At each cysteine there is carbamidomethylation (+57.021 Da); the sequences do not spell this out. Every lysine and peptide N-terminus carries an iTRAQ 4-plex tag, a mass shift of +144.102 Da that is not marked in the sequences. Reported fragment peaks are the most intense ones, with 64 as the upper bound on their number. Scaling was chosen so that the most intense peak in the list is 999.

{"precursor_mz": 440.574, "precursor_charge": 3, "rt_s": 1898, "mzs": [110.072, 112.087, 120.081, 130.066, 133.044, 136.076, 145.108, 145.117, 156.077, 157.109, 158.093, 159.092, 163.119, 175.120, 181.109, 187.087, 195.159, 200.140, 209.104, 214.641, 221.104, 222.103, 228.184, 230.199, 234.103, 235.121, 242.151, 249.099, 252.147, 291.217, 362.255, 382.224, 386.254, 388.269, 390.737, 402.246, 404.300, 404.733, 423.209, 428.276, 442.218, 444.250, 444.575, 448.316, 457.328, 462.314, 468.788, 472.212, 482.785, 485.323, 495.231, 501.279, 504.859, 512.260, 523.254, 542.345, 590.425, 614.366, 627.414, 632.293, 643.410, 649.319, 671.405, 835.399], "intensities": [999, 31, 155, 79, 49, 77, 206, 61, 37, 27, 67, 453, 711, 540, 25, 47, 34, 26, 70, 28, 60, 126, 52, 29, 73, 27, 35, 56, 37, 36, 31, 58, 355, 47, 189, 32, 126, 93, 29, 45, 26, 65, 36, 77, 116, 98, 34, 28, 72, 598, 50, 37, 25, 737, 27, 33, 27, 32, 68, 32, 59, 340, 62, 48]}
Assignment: IQVWHAEHR
Match probability: 0.98
Modifications: only the fixed ones; Chemical formula: C57[13C]3H90N19[15N]O14; Bond coverage: 5 of 8; Source protein: Ezrin (EZR, P15311); Protein's organism: Homo sapiens; Precursor neutral mass: 1318.700 Da
Fragment assignments:
mz,ion
110.072,H immonium
112.087,R-NH3 immonium
157.109,y_1-H2O
158.093,y_1-NH3
159.092,W immonium
175.120,y_1
181.109,HA-CO internal
209.104,HA internal
230.199,a_1
386.254,b_2
404.733,b_5^2
423.209,y_3-H2O
457.328,a_3
485.323,b_3
495.231,y_4-NH3
512.260,y_4
523.254,y_8-NH3^2
632.293,y_5-NH3
643.410,a_4
649.319,y_5
671.405,b_4
835.399,y_6

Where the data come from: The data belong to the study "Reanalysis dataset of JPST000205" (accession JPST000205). Sampled organism(s): Homo sapiens. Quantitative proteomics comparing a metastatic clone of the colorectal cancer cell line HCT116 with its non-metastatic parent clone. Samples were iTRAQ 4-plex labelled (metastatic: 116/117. Experimental condition: strain: HCT116; material: cells; health: colorectal cancer; itraq mix: metastatic clone (116, 117) vs non-metastatic parent clone (114, 115). The peptides come from proteins digested with trypsin. MS used: LTQ Orbitrap Velos.